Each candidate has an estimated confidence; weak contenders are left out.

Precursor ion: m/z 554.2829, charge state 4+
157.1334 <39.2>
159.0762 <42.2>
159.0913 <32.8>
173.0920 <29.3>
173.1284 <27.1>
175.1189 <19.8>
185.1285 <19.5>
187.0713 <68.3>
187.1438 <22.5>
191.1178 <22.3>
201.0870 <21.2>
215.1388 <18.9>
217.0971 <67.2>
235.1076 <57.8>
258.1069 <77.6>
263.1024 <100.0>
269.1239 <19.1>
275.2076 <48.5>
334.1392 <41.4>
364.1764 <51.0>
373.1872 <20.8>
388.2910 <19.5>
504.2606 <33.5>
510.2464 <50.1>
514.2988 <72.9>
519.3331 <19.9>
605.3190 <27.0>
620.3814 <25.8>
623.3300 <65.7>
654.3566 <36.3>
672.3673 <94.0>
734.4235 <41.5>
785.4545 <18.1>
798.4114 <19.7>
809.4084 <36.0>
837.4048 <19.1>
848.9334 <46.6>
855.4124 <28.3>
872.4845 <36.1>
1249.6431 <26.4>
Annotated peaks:
a2 235.1076
internal DAA 258.1069
b2 263.1024
y2 275.2076
b3 334.1392
y3 388.2910
y4 519.3331
y5 620.3814
y6 734.4235
y14^2 798.4114
y15^2 848.9334
y11 1249.6431
Best hit: FDAAITSMKEDGTLNTMIKK
P(correct): 0.99
Molecular formula: C95H160N24O32S2
Calculated monoisotopic mass: 2213.1072 Da
Bond coverage: 10 of 19
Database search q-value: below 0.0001
Protein: His/Glu/Gln/Arg/opine family ABC transporter, periplasmic His/Glu/Gln/Arg/opine family-binding protein (SPO1306, Q5LTV6)
Position in protein: 241-260
Species: Ruegeria pomeroyi
Order not fixed by the main ion series: F1-D2, A4-I5, S7-K9, E10-L14

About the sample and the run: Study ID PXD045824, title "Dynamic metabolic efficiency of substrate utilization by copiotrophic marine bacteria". Organisms in this study: Alteromonas macleodii and Ruegeria pomeroyi DSS-3. Recorded for this sample: strain: DSS-3; material: cells; medium: glucose + acetate. Digested with trypsin. For these measurements the instrument was Orbitrap Fusion.